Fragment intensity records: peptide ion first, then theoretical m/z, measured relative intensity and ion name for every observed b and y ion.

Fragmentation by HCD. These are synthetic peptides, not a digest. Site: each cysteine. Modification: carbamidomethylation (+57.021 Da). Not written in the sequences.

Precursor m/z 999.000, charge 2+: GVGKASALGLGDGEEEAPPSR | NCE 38
157.097 100 b2
175.119 120 y1
214.119 20 b3
342.214 80 b4
359.204 90 y3
413.251 380 b5
456.257 839 y4
500.283 80 b6
527.294 539 y5
571.320 110 b7
656.336 190 y6
684.404 90 b8
741.425 30 b9
785.379 210 y7
854.509 30 b10
892.445 20 y18++
971.443 999 y9
1086.470 120 y10
1143.491 549 y11
1256.575 200 y12
1313.597 739 y13
1426.681 300 y14
1497.718 140 y15
1584.750 170 y16
1655.787 110 y17

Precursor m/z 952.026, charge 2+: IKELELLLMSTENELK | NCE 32
147.113 140 y1
242.186 400 b2
260.197 230 y2
371.229 689 b3
389.239 90 y3
484.313 230 b4
503.282 330 y4
613.356 350 b5
632.325 160 y5
726.440 539 b6
733.373 250 y6
820.405 689 y7
839.524 549 b7
895.484 170 y15++
951.445 959 y8
952.608 350 b8
1064.529 999 y9
1083.648 130 b9
1170.680 50 b10
1177.613 629 y10
1290.697 509 y11
1400.771 20 b12
1419.740 340 y12
1514.813 20 b13
1532.824 230 y13
1643.856 70 b14
1661.867 250 y14

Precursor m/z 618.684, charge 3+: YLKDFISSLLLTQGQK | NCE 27
147.113 100 y1
275.171 30 y2
277.155 50 b2
281.153 20 y5++
332.193 160 y3
337.695 80 y6++
390.718 30 b6++
394.237 90 y7++
434.234 20 b7++
450.779 30 y8++
460.251 160 y4
477.750 60 b8++
534.292 120 b9++
561.299 799 y5
590.834 100 b10++
647.376 30 b11++
667.345 70 b5
674.383 999 y6
697.900 30 b12++
780.429 150 b6
787.467 679 y7
789.448 50 y14++
790.440 20 b14++
867.461 80 b7
900.551 90 y8
954.493 340 b8
987.583 40 y9
1067.577 320 b9
1074.615 60 y10
1180.661 150 b10
1293.745 10 b11

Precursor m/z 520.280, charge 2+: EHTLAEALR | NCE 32
175.119 130 y1
267.109 619 b2
288.203 20 y2
359.240 130 y3
368.156 100 b3
455.759 150 y8++
481.241 10 b4
488.283 150 y4
559.320 460 y5
672.404 480 y6
773.452 999 y7

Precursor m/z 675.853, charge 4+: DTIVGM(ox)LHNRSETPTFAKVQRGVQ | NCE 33
147.076 676 y1
217.082 999 b2
246.145 42 y2
330.166 436 b3
343.701 28 y6++
407.748 281 y7++
429.234 42 b4
443.267 183 y8++
457.222 14 b12+++
459.267 113 y4
486.256 28 b5
516.801 169 y9++
567.325 42 y10++
568.644 28 y15+++
577.293 42 b10++
587.326 450 y5
606.659 84 y16+++
615.851 422 y11++
652.345 169 y17+++
666.375 155 y12++
672.339 28 b18+++
685.330 70 b12++
686.394 802 y6
690.040 155 y18+++
735.854 28 b13++
739.052 70 y19+++
758.059 985 y20+++
774.412 42 y14++
791.081 844 y21+++
814.489 422 y7
828.776 183 y22+++
834.904 42 b15++
852.463 56 y15++
862.459 28 y23+++
883.434 28 b8
885.526 324 y8
909.484 70 y16++
978.014 155 y17++
1032.595 141 y9
1034.556 42 y18++
1133.643 70 y10
1136.584 28 y20++
1230.695 84 y11

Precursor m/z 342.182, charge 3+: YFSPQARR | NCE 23
175.119 30 y1
311.139 40 b2
314.188 140 y5++
357.704 999 y6++
431.238 979 y7++